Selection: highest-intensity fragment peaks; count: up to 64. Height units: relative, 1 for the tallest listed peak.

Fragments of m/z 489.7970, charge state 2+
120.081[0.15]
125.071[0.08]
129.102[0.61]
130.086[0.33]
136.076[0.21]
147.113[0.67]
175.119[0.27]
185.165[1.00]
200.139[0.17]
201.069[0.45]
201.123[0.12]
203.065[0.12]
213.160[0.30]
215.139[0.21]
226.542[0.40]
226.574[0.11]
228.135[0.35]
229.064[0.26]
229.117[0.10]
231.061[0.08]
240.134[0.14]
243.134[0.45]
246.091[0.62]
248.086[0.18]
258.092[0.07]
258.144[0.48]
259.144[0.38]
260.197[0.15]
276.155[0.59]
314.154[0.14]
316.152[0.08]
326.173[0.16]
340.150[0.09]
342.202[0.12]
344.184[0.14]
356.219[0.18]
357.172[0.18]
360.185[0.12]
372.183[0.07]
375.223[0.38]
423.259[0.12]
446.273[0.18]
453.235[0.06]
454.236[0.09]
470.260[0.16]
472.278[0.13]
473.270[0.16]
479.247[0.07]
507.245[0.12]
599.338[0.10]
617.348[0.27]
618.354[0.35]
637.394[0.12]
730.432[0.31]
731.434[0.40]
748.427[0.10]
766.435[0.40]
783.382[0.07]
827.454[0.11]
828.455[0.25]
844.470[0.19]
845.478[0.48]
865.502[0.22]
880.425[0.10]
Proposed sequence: IVETLYIK [high]
Mods: none
Monoisotopic mass: 977.5797 Da
Matched intensity: 31%
Bonds covered: 6 of 7
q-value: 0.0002
Source protein: ABC-type transport system, involved in lipoprotein release, permease component (Ferpe_0099, H9U9R8)
Protein's organism: Fervidobacterium pennivorans
Measured neutral mass: 977.579 Da
Interpreted peaks: a2 = 185.165; y1 = 147.113; y1-H2O = 129.102; y6 = 766.435; y1-NH3 = 130.086; b2 = 213.160; y7 = 865.502; immonium Y = 136.076; int. ETL-H2O = 326.173; y2 = 260.197; int. ETL = 344.184; y5 = 637.394; y3 = 423.259; int. ETLY = 507.245; b3 = 342.202; y6-H2O = 748.427

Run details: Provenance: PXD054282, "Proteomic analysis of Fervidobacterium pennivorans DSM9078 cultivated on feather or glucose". Sample source (organism): Fervidobacterium pennivorans DSM 9078. Experimental condition: strain: DSM 9078; genome: CP003260. Digest: trypsin. Acquired on Orbitrap Exploris 480.